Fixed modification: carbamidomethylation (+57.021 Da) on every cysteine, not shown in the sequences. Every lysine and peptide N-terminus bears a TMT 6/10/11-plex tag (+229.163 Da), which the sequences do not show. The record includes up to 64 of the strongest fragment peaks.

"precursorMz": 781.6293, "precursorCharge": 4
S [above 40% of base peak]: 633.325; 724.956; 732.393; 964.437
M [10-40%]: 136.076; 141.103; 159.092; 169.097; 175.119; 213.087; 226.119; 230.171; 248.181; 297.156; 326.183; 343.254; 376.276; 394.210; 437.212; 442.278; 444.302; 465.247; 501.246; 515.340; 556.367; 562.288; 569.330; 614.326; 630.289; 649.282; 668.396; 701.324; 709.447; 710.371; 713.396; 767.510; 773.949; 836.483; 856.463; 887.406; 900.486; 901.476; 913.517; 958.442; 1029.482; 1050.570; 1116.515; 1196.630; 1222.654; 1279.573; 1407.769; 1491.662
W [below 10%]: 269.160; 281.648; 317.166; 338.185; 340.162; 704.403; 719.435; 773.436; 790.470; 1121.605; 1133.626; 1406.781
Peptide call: M[Oxidation]GQAVPAPAGAPPGGQPDYSAAWAEYYR (0.99)
Modifications: oxidation on M1
Formula: C138[13C]4H204N35[15N]O42S
Calculated monoisotopic mass: 3122.4759 Da
Precursor error: +3.9 ppm
Share of listed intensity explained: 63%
Cleavages seen: 16 of 27
Source protein: Far upstream element-binding protein 1 (Fubp1, Q32PX7)
Residues: 588-615
Taxon: Rattus norvegicus
Measured neutral mass: 3122.488 Da
Order not fixed by the main ion series: M1-Q3, P6-A7, P8-A11, P12-Q16, P17-D18
Fragment annotation: 136.076 Imm-Y; 141.103 internal-PA-CO; 159.092 Imm-W; 169.097 internal-PA; 175.119 y1; 213.087 internal-PD; 226.119 internal-QP; 230.171 tag ion; 297.156 internal-APAG; 338.185 y2; 340.162 internal-PGGQ; 394.210 internal-PAPAG; 437.212 internal-PPGGQ; 465.247 internal-PAPAGA; 501.246 y3; 562.288 b3; 569.330 b4-CH4SO; 630.289 y4; 633.325 b4; 668.396 b5-CH4SO; 701.324 y5; 704.403 a5; 732.393 b5; 836.483 b7-CH4SO; 887.406 y6; 900.486 b7; 958.442 y7; 964.437 y17^2+; 1029.482 y8; 1050.570 b9-H2O; 1116.515 y9; 1196.630 b11; 1279.573 y10; 1491.662 y12

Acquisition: Sample origin: Rattus norvegicus. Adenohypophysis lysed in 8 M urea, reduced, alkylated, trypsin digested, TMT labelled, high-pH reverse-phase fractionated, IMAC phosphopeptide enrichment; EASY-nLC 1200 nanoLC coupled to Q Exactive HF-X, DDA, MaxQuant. Conditions of this sample: material: adenohypophysis; multiplexed conditions: negative control and GnRH (gonadorelin) treated. Enzyme used for proteolysis: trypsin. Fragmentation used: HCD.